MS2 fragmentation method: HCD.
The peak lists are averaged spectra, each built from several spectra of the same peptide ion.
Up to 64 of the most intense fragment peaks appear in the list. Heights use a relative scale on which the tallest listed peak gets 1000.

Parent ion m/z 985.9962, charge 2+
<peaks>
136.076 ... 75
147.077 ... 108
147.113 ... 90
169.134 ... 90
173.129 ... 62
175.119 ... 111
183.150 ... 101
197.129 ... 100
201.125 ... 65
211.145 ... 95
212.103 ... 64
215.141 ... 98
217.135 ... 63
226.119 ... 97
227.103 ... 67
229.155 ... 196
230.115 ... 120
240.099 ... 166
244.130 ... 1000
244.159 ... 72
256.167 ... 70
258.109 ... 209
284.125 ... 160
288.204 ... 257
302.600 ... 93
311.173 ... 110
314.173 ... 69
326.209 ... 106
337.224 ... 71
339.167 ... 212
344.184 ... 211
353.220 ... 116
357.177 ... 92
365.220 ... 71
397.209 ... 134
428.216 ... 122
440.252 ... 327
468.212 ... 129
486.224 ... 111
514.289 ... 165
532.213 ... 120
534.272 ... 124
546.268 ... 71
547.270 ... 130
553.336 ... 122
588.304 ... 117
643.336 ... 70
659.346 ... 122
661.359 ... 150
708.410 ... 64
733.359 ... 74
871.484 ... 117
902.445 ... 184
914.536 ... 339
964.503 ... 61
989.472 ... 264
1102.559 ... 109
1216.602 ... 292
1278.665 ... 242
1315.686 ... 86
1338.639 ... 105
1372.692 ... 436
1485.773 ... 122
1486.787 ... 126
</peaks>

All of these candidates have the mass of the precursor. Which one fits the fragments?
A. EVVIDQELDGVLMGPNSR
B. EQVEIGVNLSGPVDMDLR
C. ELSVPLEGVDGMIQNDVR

Answer: B, EQVEIGVNLSGPVDMDLR. Ion matches (b and y): 1 for A, 12 for B and 1 for C.

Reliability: 0.99
Fragment annotation: 1372.692 = y13, 1216.602 = y11, 989.472 = y9, 288.204 = y2, 339.167 = b3-H2O, 258.109 = b2, 902.445 = y8, 240.099 = b2-H2O, 468.212 = b4-H2O, 1486.787 = y14+i, 534.272 = y4, 1485.773 = y14, 230.115 = a2, 175.119 = y1, 486.224 = b4, 1102.559 = y10, 357.177 = b3, 964.503 = b9-H2O